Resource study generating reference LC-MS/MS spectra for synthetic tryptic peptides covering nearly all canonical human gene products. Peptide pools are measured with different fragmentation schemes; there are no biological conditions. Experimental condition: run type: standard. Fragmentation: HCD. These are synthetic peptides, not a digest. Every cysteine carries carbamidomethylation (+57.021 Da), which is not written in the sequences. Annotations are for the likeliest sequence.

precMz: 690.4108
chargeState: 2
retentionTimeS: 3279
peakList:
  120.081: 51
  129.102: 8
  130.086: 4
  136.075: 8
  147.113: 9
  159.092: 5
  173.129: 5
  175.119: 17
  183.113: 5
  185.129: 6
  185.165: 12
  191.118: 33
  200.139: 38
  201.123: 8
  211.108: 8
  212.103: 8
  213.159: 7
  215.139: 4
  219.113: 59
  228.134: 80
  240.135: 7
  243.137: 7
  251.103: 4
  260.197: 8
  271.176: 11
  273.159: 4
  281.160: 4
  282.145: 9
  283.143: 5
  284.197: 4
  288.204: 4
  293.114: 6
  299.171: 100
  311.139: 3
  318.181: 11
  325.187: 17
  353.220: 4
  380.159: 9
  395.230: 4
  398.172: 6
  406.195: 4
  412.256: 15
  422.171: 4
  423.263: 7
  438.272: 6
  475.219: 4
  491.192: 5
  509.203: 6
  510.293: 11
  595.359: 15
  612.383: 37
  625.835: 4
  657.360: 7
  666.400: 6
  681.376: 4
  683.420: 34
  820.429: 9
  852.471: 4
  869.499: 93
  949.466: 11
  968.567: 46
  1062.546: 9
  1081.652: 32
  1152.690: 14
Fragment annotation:
imm(W) 159.092
y1 175.119
LA internal 185.129
LV-CO internal 185.165
a2 200.139
b2-NH3 211.108
PN internal 212.103
LV internal 213.159
b2 228.134
a3 271.176
b3-H2O 281.160
b3-NH3 282.145
ALV internal 284.197
y2 288.204
b3 299.171
PNL internal 325.187
b4-NH3 395.230
b4 412.256
PNLL internal 438.272
y5-NH3 595.359
y5 612.383
y6-NH3 666.400
y6 683.420
y7-NH3 852.471
y7 869.499
y8 968.567
y9 1081.652
y10 1152.690
Interpretation: NLALVWAPNLLR
Assignment confidence: 99%
Mods: none; Calculated mass: 1378.8085 Da; Error: -1.1 ppm; Intensity explained: 64%; Measured neutral mass: 1378.807 Da; Order not shown by the fragments: N1-L2, P8-L10